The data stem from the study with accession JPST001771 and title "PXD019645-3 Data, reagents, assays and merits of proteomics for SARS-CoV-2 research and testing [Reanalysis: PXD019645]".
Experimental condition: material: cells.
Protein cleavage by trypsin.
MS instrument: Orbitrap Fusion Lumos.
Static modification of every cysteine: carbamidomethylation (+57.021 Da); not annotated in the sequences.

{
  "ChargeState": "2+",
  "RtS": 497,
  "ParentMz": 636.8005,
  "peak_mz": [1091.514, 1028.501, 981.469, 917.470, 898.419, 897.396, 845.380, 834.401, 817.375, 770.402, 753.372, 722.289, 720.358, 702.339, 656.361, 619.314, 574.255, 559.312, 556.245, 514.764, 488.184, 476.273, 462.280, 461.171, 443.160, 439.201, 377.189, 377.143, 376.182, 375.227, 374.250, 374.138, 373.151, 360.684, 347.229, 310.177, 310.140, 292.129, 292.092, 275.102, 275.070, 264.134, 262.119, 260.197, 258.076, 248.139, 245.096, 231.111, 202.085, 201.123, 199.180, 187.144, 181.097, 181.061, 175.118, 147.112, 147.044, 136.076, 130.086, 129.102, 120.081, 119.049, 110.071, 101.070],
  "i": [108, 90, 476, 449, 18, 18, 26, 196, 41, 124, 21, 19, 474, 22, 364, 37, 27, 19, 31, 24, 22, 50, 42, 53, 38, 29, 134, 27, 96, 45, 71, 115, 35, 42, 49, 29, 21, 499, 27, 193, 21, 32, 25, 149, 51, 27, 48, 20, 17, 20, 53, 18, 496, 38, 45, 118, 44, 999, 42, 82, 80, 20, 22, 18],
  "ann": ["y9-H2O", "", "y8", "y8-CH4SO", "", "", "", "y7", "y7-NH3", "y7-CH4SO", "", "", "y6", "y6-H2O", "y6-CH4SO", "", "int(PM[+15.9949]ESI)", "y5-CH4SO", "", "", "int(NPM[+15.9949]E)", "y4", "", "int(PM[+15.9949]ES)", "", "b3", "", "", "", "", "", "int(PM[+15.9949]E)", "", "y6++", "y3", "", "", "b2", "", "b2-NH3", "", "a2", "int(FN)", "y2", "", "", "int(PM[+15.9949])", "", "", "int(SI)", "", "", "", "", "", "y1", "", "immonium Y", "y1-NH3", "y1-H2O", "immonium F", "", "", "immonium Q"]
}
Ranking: {"YQFNPM[+15.9949]ESIK": 0.99}
Modified residues: oxidation on M6; Elemental formula: C57H85N13O18S; Theoretical neutral mass: 1271.5856 Da; Backbone bonds with an ion: 7 of 9; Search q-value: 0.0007; Measured neutral mass: 1271.586 Da